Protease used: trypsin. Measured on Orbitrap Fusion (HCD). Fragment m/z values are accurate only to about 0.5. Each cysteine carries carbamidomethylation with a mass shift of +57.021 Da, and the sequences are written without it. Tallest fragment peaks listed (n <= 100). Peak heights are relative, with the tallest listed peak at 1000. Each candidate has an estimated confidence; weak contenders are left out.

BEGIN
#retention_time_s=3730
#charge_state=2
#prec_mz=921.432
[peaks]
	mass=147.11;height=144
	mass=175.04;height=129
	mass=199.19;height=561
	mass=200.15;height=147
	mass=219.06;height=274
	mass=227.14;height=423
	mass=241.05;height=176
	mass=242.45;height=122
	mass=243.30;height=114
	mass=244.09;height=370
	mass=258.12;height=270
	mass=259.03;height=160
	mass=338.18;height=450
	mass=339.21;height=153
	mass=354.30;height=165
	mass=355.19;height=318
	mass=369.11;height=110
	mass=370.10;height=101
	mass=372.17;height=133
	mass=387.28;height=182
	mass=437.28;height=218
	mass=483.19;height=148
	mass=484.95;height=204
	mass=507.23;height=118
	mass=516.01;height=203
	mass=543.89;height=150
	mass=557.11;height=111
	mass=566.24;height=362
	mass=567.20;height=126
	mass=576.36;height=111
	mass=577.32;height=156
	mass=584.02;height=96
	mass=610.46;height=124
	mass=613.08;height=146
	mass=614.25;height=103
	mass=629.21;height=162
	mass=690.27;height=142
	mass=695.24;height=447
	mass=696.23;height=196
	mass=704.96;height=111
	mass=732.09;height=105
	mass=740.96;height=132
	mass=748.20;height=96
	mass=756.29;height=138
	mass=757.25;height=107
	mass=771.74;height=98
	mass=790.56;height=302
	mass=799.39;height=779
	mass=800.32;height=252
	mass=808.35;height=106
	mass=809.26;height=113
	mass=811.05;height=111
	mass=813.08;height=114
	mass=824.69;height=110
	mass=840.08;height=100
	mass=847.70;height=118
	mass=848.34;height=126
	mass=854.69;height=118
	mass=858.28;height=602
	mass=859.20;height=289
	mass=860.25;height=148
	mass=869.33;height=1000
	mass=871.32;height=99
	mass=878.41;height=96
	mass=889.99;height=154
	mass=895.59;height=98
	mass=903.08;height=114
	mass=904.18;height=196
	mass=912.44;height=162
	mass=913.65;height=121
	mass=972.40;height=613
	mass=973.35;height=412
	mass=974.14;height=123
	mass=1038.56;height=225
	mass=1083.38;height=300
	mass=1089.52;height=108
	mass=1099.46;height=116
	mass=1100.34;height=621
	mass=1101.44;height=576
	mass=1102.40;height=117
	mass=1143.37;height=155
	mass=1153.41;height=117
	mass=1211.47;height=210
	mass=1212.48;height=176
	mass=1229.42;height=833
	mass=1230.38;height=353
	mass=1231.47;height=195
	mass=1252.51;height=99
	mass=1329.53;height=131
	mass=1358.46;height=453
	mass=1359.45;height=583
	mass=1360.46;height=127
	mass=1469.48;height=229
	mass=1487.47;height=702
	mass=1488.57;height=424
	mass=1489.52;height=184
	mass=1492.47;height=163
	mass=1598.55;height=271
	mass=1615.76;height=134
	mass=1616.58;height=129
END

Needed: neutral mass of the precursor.
Neutral mass: 1840.849 Da; formula: (m/z − 1.00728) × 2.

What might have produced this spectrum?
#1 LLQEEEQNYEEVYR | secure, 99%

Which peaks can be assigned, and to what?
175.04 y1+, 338.18 y2+, 437.28 y3+, 566.24 y4+, 695.24 y5+, 858.28 y6+, 972.40 y7+, 1100.34 y8+, 1229.42 y9+, 1358.46 y10+, 1487.47 y11+, 808.35 y12++, 227.14 b2+, 355.19 b3+, 613.08 b5+, 1083.38 y8-NH3+, 1211.47 y9-H2O+, 1598.55 y12-NH3+, 199.19 a2+, 912.44 precursor-H2O++, 567.20 y4+ iso1, 696.23 y5+ iso1, 859.20 y6+ iso1, 973.35 y7+ iso1, 1212.48 y9-H2O+ iso1, 1230.38 y9+ iso1, 1488.57 y11+ iso1